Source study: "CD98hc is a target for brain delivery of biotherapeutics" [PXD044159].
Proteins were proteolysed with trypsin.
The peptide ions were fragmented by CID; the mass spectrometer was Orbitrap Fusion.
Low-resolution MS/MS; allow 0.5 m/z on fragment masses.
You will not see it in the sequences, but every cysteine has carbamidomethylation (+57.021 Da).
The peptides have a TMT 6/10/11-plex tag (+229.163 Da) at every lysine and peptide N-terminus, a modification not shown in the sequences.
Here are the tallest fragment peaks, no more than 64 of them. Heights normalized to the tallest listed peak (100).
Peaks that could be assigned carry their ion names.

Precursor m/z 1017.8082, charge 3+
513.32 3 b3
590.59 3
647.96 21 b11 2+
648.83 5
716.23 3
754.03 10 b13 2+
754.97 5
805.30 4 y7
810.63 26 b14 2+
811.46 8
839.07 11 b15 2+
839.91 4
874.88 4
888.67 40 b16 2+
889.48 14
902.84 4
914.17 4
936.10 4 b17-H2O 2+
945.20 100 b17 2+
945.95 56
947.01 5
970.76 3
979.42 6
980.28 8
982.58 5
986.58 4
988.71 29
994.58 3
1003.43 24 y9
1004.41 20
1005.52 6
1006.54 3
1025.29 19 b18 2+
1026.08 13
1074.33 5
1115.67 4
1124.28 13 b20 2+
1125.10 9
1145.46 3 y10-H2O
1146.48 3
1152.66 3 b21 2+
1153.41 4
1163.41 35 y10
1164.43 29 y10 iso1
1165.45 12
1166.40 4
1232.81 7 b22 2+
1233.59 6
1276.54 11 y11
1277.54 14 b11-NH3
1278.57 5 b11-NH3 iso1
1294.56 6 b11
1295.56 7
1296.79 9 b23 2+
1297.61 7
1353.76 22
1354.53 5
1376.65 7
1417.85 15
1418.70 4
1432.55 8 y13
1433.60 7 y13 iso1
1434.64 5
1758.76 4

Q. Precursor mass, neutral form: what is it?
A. 3050.403 Da, obtained as 3 × (m/z − 1.00728).

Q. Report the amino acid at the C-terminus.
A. A = alanine.

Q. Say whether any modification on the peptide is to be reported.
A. Negative.

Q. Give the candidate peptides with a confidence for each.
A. APDAGGCLHADPDLGVLCPTGCQLQEA
Match probability: 99%

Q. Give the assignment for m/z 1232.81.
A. m/z 1232.81 corresponds to b22 2+, i.e. the first 22 residues (APDAGGCLHADPDLGVLCPTGC), charge 2+.